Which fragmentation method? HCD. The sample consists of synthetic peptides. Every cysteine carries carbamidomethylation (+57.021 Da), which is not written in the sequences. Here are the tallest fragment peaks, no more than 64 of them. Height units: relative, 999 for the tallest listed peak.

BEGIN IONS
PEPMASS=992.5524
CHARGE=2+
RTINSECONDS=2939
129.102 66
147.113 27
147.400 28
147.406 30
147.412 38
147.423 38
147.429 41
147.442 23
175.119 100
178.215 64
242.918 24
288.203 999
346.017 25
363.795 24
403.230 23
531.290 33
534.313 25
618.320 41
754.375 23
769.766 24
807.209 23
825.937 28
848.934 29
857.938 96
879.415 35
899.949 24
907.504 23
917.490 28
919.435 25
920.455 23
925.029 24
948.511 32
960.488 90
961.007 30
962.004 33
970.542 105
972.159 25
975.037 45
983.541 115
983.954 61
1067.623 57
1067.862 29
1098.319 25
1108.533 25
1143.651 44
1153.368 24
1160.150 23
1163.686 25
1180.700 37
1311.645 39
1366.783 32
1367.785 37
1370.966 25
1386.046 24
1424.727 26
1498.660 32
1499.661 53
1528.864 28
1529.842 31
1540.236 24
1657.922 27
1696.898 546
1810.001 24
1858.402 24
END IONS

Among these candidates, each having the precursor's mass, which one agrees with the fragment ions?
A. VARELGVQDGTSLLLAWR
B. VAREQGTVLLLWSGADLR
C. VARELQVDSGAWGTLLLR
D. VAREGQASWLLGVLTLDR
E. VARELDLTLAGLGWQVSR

VAREQGTVLLLWSGADLR, candidate B.

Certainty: almost certain, 99%
Explained peaks: 175.119 y1+, 288.203 y2+, 403.230 y3+, 531.290 y5+, 534.313 b10++, 618.320 y6+, 907.504 y16++, 917.490 y8+, 983.541 p-H2O++, 1067.623 b10+, 1143.651 y10+, 1163.686 b11-NH3+, 1180.700 b11+, 1366.783 b12+, 1367.785 b12+ M+1, 1528.864 y14+, 1696.898 b16+, 1810.001 b17+